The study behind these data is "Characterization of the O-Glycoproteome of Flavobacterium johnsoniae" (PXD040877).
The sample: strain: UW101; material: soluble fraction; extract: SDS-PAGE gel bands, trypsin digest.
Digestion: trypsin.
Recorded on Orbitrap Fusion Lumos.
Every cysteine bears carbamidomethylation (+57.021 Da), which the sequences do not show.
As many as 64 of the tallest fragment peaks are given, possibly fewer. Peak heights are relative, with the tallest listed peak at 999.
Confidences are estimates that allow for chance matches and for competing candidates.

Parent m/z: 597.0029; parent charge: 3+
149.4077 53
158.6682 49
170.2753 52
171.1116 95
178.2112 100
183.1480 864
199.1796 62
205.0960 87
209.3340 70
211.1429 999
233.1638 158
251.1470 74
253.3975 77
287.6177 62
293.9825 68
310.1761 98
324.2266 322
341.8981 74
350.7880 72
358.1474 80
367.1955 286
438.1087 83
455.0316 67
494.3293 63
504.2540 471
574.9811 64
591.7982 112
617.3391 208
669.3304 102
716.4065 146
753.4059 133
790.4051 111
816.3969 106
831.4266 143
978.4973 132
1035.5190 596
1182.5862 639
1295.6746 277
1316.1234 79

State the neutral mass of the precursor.
First m/z − 1.00728, then × 3: 1787.987 Da.

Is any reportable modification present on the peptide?
None to report.

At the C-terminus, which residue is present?
K = lysine.

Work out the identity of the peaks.
y2 (310.1761), y3 (367.1955), y4 (504.2540), y5 (617.3391), y6 (716.4065), y7 (831.4266), y8 (978.4973), y9 (1035.5190), y10 (1182.5862), y10^2 (591.7982), y11 (1295.6746), y13^2 (753.4059), b2 (171.1116), b5 (494.3293), int(IP-28) (183.1480), int(FG) (205.0960), int(IP) (211.1429), int(IH) (251.1470), int(IPL) (324.2266), int(HGY) (358.1474)

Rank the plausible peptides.
LGIPLIFGFDVIHGYK (high)

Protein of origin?
beta-glucosidase (Fjoh_3861, A5FD44), residues 109 to 124.

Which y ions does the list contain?
y2, y3, y4, y5, y6, y7, y8, y9, y10, y11 and y13.

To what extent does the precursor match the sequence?
The error is -5.9 ppm relative to the theoretical m/z of 597.0064.

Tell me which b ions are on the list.
b2 and b5.